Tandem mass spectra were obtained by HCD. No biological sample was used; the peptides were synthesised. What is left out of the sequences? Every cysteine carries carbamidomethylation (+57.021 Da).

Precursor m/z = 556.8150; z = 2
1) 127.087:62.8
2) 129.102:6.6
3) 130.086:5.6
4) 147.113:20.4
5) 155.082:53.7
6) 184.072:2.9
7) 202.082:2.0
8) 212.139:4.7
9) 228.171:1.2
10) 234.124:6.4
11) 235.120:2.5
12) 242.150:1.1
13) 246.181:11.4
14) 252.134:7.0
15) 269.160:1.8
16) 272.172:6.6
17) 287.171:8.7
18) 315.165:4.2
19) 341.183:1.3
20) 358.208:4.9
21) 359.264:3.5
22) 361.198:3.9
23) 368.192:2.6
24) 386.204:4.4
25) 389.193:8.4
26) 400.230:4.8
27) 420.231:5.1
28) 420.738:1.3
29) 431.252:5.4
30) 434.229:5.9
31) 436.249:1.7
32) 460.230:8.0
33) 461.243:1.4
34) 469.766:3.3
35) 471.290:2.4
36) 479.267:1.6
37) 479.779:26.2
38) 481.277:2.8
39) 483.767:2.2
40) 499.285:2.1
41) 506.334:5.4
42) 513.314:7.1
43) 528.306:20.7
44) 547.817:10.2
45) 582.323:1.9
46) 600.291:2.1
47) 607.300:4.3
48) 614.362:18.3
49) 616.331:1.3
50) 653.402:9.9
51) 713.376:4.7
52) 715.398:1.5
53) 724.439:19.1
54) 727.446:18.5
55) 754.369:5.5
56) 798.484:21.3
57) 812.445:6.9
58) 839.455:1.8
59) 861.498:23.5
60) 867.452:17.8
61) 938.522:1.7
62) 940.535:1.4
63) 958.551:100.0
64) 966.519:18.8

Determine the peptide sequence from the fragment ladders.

Precursor m/z 556.8150 at 2+ works out to 1111.615 Da neutral mass.

Here is the y series, read from the C-terminus and starting from water plus a proton (19.018):
y1 147.113: +128.095 = K
y2 246.181: +99.068 = V
y3 359.264: +113.083 = L/I
y4 506.334: +147.070 = F
y5 653.402: +147.068 = F
y6 724.439: +71.037 = A
y7 861.498: +137.059 = H
y8 958.551: +97.053 = P
MH+ minus the last y ion: 154.07 = a gap, perhaps G + P

b series read N-terminus first; origin at a proton (1.007):
b2 155.082: +154.075 = a gap, perhaps G + P
b3 252.134: +97.052 = P
b4 389.193: +137.059 = H
b5 460.230: +71.037 = A
b6 607.300: +147.070 = F
b7 754.369: +147.069 = F
b8 867.452: +113.083 = L/I
b9 966.519: +99.067 = V
Going from the last b ion to the whole peptide (MH+ minus water): 128.09 = K

Reading, N- to C-terminus: <154.075>PHAFFLVK (unresolved stretches are given as masses). I and L are not distinguished.

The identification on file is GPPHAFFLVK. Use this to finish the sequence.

GP weighs 154.074, for the gap of 154.075.
Whole peptide: calculated 1111.618 Da, measured 1111.615.

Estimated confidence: 99%
Fragment ions:
y_8	958.551
a_2	127.087
b_2	155.082
y_8(2+)	479.779
y_7	861.498
y_9(2+)	528.306
y_1	147.113
y_6	724.439
b_9	966.519
b_8	867.452
y_2	246.181
y_5	653.402
b_4	389.193
b_5	460.230
b_3	252.134
y_1-H2O	129.102
b_3-H2O	234.124
b_8(2+)	434.229
y_1-NH3	130.086
b_7	754.369
y_7(2+)	431.252
y_4	506.334
internal PHAFFL	713.376
b_6	607.300
a_4	361.198
y_3	359.264
internal PH	235.120
b_9(2+)	483.767
internal PHAFF	600.291
a_8	839.455
a_9	938.522
internal AFFL	479.267
y_2-H2O	228.171
Another precursor seems to contribute: GSGLALTLQPR (2+, m/z 556.82): b_3 202.082, y_2 272.172, b_4 315.165, b_5 386.204, y_3 400.230, b_6 499.285, y_4 513.314, y_5 614.362, y_6 727.446, y_7 798.484